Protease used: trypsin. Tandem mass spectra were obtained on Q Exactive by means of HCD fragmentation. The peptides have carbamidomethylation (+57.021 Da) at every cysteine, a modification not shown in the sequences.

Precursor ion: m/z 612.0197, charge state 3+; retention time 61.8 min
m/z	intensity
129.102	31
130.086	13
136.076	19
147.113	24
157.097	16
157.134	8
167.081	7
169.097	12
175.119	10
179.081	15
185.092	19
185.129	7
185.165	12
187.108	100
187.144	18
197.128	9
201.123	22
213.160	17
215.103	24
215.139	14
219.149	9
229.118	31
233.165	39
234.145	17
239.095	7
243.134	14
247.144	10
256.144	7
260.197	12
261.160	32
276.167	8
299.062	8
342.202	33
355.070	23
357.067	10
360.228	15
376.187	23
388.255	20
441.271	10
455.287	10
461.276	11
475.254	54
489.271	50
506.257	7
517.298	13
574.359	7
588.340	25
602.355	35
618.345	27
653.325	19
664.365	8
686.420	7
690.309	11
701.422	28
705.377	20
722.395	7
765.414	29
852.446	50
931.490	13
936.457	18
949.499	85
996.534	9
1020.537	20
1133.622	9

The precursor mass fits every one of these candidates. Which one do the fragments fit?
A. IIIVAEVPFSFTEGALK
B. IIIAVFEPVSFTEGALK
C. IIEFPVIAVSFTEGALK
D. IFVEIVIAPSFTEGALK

IFVEIVIAPSFTEGALK, option D.

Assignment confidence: firm
Fragment ions:
ion	m/z
y1-H2O+	129.102
y1-NH3+	130.086
y1+	147.113
internal PS-CO	157.097
internal IA-CO	157.134
internal PS-H2O	167.081
internal AP	169.097
internal PS	185.092
internal IA	185.129
internal IV-CO	185.165
internal VE-CO	201.123
internal IV	213.160
internal EI-CO	215.139
internal FV-CO	219.149
internal VE	229.118
a2+	233.165
internal EI	243.134
internal FV	247.144
y2+	260.197
b2+	261.160
internal VEI	342.202
b3+	360.228
internal FVE	376.187
y4+	388.255
internal VEIV	441.271
internal EIVI	455.287
a4+	461.276
y9++	475.254
b4+	489.271
y5+	517.298
a5+	574.359
b5+	602.355
y6+	618.345
b6+	701.422
y7+	765.414
y8+	852.446
y9-H2O+	931.490
y9+	949.499
y10+	1020.537
y11+	1133.622